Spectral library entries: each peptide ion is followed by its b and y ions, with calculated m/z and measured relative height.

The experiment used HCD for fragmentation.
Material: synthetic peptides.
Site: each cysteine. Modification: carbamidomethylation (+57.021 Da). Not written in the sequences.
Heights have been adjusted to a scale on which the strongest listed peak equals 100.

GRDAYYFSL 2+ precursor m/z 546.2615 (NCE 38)
[
132.102	58 = y1
214.130	6 = b2
219.134	76 = y2
329.157	14 = b3
366.202	1 = y3
400.194	16 = b4
563.257	72 = b5
726.321	100 = b6
873.389	24 = b7
960.421	6 = b8
]

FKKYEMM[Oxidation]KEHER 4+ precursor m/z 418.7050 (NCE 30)
[
175.119	92 = y1
221.114	34 = y3^2
276.171	22 = b2
304.162	53 = y2
349.683	25 = y5^2
414.210	75 = b6^2
423.200	37 = y6^2
441.220	93 = y3
466.216	27 = y10^3
488.721	42 = y7^2
508.915	100 = y11^3
553.242	29 = y8^2
570.263	78 = y4
634.774	85 = y9^2
698.358	44 = y5
698.821	19 = y10^2
]

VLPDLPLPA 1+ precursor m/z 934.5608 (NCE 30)
[
187.108	70 = y2
213.160	2 = b2
310.213	14 = b3
397.245	21 = y4
425.239	100 = b4
510.329	29 = y5
538.324	41 = b5
635.376	30 = b6
748.460	19 = b7
]

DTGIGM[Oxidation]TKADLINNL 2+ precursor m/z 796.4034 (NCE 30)
[
132.102	17 = y1
217.082	29 = b2
246.145	84 = y2
274.103	66 = b3
360.188	71 = y3
387.187	37 = b4
444.209	14 = b5
473.272	7 = y4
503.729	14 = b10^2
560.271	27 = b11^2
616.813	10 = b12^2
673.835	21 = b13^2
730.856	30 = b14^2
891.424	24 = b9
900.515	7 = y8
1006.451	57 = b10
1119.535	100 = b11
1205.620	36 = y11
1232.619	53 = b12
1346.662	24 = b13
]

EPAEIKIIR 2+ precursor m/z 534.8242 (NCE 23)
[
175.119	14 = y1
227.103	4 = b2
288.203	11 = y2
298.140	3 = b3
321.737	2 = y5^2
386.258	2 = y6^2
401.287	13 = y3
421.777	26 = y7^2
427.182	5 = b4
470.303	100 = y8^2
529.382	25 = y4
540.266	4 = b5
642.466	19 = y5
668.361	1 = b6
771.509	6 = y6
781.445	1 = b7
842.546	9 = y7
894.529	2 = b8
]

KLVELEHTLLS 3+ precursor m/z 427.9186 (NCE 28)
[
106.050	72 = y1
110.071	6 = immonium H
219.134	7 = y2
242.186	4 = b2
341.255	4 = b3
425.245	21 = b7^2
470.297	3 = b4
475.769	100 = b8^2
532.311	61 = b9^2
583.381	2 = b5
588.853	16 = b10^2
712.424	4 = b6
849.483	4 = b7
950.531	5 = b8
1063.615	4 = b9
]

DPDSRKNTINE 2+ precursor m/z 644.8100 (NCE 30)
[
148.060	4 = y1
213.087	3 = b2
262.103	18 = y2
457.720	5 = b8^2
481.257	19 = y8^2
514.262	14 = b9^2
538.770	5 = y9^2
571.283	9 = b10^2
587.297	100 = y10^2
1027.517	11 = b9
]

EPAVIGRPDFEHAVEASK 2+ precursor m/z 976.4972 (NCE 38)
[
147.113	38 = y1
227.103	11 = b2
234.145	60 = y2
298.140	17 = b3
305.182	57 = y3
434.225	75 = y4
533.293	54 = y5
674.836	74 = b12^2
710.354	69 = b13^2
723.415	18 = b7
759.889	33 = b14^2
824.410	17 = b15^2
935.495	51 = b9
1082.563	43 = b10
1211.605	100 = b11
]

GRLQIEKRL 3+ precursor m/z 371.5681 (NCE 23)
[
132.102	7 = y1
208.653	7 = y3^2
228.140	21 = b4^2
273.174	7 = y4^2
284.682	3 = b5^2
288.203	7 = y2
327.214	12 = b3
329.716	11 = y5^2
349.203	3 = b6^2
393.745	4 = y6^2
416.298	62 = y3
450.287	10 = y7^2
455.272	100 = b4
491.301	3 = b8^2
545.341	100 = y4
568.357	23 = b5
658.425	26 = y5
697.399	8 = b6
]